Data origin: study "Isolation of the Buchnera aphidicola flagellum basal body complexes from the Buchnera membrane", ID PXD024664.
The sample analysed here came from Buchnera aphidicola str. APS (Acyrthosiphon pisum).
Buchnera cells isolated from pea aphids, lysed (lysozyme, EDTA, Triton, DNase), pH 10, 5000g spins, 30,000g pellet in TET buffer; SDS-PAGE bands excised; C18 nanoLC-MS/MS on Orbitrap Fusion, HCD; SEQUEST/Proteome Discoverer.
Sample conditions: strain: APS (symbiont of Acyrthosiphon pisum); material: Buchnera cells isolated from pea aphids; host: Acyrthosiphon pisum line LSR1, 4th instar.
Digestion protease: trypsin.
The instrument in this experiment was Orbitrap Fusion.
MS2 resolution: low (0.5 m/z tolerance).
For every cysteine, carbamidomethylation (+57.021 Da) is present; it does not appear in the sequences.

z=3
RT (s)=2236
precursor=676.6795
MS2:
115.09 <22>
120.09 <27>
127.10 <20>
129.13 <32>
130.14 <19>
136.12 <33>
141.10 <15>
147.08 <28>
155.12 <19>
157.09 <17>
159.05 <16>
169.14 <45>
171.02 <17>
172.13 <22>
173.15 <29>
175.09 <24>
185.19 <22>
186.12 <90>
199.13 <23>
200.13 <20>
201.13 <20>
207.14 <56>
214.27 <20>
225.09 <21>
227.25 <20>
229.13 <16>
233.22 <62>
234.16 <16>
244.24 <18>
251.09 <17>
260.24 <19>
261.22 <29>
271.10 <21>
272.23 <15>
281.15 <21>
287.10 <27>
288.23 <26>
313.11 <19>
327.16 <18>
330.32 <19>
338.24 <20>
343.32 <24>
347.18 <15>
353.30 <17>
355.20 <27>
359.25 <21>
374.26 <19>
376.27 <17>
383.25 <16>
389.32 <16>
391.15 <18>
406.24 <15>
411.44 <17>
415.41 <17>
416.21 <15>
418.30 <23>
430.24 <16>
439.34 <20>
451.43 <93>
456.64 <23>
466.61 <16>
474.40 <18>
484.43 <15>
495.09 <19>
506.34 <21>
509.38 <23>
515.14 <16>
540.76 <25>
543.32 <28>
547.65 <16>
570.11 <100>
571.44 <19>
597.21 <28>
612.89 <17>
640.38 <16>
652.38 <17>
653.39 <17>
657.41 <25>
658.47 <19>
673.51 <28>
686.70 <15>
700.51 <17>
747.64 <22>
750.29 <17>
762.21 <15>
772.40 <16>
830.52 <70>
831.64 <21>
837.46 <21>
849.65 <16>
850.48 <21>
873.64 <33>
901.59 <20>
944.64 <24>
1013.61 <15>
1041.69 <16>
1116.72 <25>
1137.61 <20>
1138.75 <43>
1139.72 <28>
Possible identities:
- GNDLISHLYNPM[Oxidation]NPSVLK: almost certain
PTMs: oxidation on M12
Chemical formula: C89H142N24O28S
Calculated monoisotopic mass: 2027.0146 Da
Cleavages seen: 11 of 17
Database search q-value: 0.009
From protein: Phosphoenolpyruvate-protein phosphotransferase (ptsI, Q9WXI6)
Residues: 466-483
Precursor neutral mass: 2027.017 Da
Order taken from the database: G1-N2, L4-L8, P14-S15
Peak identities: y(1)-H2O at 129.13; imm. Y at 136.12; y(1) at 147.08; b(2) at 172.13; y(2) at 260.24; b(3) at 287.10; y(3) at 359.25; y(8)++ at 451.43; y(5) at 543.32; b(11)++ at 612.89; y(6) at 657.41; b(8) at 850.48; y(8) at 901.59; b(9) at 1013.61